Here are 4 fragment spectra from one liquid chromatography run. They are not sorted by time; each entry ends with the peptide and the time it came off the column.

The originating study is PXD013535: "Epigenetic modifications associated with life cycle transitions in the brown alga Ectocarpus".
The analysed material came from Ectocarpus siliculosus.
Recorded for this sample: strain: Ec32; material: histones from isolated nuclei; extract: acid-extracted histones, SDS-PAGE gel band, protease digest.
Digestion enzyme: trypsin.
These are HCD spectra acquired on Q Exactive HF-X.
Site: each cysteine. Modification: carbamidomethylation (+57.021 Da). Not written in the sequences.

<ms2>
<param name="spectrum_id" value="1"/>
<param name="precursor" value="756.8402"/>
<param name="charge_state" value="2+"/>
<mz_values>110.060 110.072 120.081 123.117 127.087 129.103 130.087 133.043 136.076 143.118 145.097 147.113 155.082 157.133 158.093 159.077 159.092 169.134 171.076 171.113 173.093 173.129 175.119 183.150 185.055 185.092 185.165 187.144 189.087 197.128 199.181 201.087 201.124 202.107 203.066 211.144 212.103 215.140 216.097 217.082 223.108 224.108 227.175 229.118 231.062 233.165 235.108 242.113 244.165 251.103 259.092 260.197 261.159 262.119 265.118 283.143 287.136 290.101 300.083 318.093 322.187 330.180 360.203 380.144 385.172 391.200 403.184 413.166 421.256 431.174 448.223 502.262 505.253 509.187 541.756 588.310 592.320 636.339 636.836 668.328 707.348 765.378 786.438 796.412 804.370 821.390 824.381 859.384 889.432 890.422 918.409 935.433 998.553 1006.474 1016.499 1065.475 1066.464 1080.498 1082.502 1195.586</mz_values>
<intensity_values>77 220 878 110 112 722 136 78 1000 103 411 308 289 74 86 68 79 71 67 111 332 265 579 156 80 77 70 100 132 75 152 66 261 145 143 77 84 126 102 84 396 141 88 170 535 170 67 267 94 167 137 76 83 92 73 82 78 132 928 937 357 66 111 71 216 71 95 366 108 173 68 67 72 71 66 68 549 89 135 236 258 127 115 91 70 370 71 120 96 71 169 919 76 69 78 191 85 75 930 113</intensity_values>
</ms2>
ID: DDSLFNNN[Deamidated]GNVFR
Assignment confidence: almost certain, 99%
Matched peaks: 120.08 = Imm-F; 158.09 = y1-NH3; 173.13 = int SL-CO; 175.12 = y1; 201.12 = int SL; 203.07 = a2; 231.06 = b2; 233.17 = int LF-CO; 261.16 = int LF; 262.12 = int FN; 290.10 = a3; 300.08 = b3-H2O; 318.09 = b3; 322.19 = y2; 403.18 = a4; 413.17 = b4-H2O; 421.26 = y3; 431.17 = b4; 541.76 = y9 2+; 592.32 = y5; 707.35 = y6; 804.37 = y7-NH3; 821.39 = y7; 918.41 = y8-NH3; 935.43 = y8; 1065.48 = y9-NH3; 1082.50 = y9; 1195.59 = y10
Elution time: 72.1 minutes

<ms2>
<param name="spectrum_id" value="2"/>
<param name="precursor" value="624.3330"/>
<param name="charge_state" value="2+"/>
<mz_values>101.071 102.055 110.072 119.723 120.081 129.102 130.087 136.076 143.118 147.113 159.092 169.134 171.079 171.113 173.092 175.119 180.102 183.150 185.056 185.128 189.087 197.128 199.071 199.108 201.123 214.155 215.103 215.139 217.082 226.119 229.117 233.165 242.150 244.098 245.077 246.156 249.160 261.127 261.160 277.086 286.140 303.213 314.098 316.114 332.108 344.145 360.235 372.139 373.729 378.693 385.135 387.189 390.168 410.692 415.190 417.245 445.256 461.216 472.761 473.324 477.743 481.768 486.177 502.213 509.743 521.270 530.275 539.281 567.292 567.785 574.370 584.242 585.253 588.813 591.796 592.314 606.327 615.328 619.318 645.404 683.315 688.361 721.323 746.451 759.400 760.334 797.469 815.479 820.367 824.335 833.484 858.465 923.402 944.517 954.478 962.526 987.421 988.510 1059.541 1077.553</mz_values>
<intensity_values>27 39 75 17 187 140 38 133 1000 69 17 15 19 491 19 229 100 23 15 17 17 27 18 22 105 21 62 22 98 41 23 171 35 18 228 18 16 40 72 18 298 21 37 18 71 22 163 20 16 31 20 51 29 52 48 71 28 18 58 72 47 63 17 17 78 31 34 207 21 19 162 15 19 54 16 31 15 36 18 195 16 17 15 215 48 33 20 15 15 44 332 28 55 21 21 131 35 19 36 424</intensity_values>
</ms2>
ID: AVDESTATIGKR
Assignment confidence: almost certain, 99%
Matched peaks: 102.06 = Imm-E; 143.12 = a2; 171.11 = b2; 173.09 = int TA; 175.12 = y1; 189.09 = int ST; 197.13 = int TI-H2O; 199.07 = int ES-H2O; 215.10 = int VD; 215.14 = int TI; 217.08 = int ES; 245.08 = int DE; 286.14 = b3; 303.21 = y2; 314.10 = int DES-H2O; 332.11 = int DES; 344.15 = int VDE; 360.24 = y3; 373.73 = y7 2+; 417.25 = y8 2+; 472.76 = y9-H2O 2+; 473.32 = y4; 481.77 = y9 2+; 502.21 = b5; 530.28 = y10-H2O 2+; 539.28 = y10 2+; 574.37 = y5; 585.25 = b6-H2O; 588.81 = y11 2+; 615.33 = precursor-H2O 2+; 645.40 = y6; 746.45 = y7; 815.48 = y8-H2O; 833.48 = y8; 944.52 = y9-H2O; 962.53 = y9; 1059.54 = y10-H2O; 1077.55 = y10
Elution time: 48.7 minutes

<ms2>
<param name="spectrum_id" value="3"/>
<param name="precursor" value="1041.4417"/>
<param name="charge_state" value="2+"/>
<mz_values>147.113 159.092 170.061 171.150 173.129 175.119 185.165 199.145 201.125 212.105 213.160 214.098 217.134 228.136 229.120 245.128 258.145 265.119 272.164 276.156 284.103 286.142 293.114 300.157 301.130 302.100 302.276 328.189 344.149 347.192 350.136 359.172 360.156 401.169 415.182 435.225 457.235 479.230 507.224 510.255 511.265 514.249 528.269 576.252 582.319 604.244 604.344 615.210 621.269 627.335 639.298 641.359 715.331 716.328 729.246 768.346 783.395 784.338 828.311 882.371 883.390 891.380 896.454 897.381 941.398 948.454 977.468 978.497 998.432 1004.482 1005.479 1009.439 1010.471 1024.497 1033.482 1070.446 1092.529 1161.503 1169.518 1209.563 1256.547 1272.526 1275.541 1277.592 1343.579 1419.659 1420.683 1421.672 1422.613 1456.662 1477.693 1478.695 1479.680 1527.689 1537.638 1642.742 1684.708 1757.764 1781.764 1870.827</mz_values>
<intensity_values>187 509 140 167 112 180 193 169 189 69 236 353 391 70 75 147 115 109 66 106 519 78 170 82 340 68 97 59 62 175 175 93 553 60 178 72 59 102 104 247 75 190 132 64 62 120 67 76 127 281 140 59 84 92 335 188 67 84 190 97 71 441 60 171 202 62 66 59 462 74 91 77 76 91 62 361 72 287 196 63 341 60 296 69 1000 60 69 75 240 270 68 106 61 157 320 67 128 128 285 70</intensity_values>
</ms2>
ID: WNPFN[Deamidated]FNYTEEEYAEK
Assignment confidence: almost certain, 99%
Matched peaks: 147.11 = y1; 159.09 = Imm-W; 258.15 = y2-H2O; 276.16 = y2; 284.10 = b2-NH3; 301.13 = b2; 347.19 = y3; 359.17 = int NPF; 360.16 = int PFN[Deamidated]; 507.22 = int PFN[Deamidated]F; 510.26 = y4; 621.27 = int PFN[Deamidated]FN; 639.30 = y5; 768.35 = y6; 882.37 = y14-H2O 2+; 891.38 = y14 2+; 897.38 = y7; 998.43 = y8; 1161.50 = y9; 1275.54 = y10; 1422.61 = y11; 1537.64 = y12; 1684.71 = y13; 1781.76 = y14
Elution time: 84.1 minutes

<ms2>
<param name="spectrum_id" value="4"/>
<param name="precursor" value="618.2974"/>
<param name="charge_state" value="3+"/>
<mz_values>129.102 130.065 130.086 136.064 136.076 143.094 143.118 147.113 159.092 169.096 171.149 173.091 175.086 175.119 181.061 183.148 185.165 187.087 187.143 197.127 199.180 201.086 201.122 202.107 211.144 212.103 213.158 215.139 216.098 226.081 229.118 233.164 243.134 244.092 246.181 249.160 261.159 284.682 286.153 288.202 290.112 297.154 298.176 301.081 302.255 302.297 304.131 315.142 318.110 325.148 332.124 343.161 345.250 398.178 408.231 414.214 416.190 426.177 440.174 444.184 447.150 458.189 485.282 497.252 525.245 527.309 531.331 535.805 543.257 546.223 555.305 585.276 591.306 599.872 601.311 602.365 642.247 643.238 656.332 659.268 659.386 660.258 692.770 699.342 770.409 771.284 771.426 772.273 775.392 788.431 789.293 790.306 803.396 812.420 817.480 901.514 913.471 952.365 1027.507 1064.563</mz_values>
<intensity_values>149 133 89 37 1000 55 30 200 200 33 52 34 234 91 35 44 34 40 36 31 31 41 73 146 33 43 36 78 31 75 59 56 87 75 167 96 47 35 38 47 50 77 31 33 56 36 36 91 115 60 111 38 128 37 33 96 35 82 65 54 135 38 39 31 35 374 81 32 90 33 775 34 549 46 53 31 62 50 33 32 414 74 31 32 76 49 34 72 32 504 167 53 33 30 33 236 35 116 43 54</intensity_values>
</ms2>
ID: ENVDW[Oxidation]EYLEGAWVVK
Assignment confidence: highly likely, 90%
Matched peaks: 129.10 = y1-H2O; 130.09 = y1-NH3; 136.08 = Imm-Y; 147.11 = y1; 159.09 = Imm-W; 215.14 = int LE-CO; 216.10 = a2; 226.08 = b2-H2O; 243.13 = int LE; 244.09 = b2; 246.18 = y2; 286.15 = int WV; 290.11 = int DW[Oxidation]-CO; 304.13 = int W[Oxidation]E-CO; 315.14 = int GAW; 318.11 = int DW[Oxidation]; 325.15 = b3-H2O; 332.12 = int W[Oxidation]E; 343.16 = b3; 345.25 = y3; 414.21 = int GAWV; 440.17 = b4-H2O; 444.18 = int EGAW; 447.15 = int DW[Oxidation]E; 458.19 = b4; 531.33 = y4; 602.37 = y5; 642.25 = b5-H2O; 643.24 = b5-NH3; 659.39 = y6; 660.26 = b5; 770.41 = y7-H2O; 771.28 = b6-H2O; 772.27 = b6-NH3; 788.43 = y7; 789.29 = b6; 901.51 = y8; 952.37 = b7; 1064.56 = y9
Elution time: 87.4 minutes